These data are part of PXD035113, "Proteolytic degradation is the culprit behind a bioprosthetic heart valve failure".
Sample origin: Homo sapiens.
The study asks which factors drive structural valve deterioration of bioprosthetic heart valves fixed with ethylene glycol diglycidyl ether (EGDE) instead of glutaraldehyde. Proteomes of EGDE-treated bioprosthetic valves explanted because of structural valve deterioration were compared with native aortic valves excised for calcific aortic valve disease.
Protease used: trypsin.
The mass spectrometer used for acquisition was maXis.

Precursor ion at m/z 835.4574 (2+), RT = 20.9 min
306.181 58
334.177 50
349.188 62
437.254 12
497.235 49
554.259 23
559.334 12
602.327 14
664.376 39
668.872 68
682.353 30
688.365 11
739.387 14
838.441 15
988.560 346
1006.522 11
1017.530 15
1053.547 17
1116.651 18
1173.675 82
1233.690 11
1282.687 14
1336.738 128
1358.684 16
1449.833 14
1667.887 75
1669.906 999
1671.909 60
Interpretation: [+57.0215]-YIYGKPVQGVAYVR
P(correct): 0.80
Competing matches: something else, 0.20
Fragment annotation:
parent: 1669.906
y(9): 988.560
y(12): 1336.738
y(11): 1173.675
y(12)++: 668.872
internal-YGK: 349.188
a(2): 306.181
b(2): 334.177
b(3): 497.235
y(6): 664.376
b(5): 682.353
b(4): 554.259
y(10): 1116.651
b(13)-H2O++: 739.387
y(13): 1449.833
y(3): 437.254
b(8): 1006.522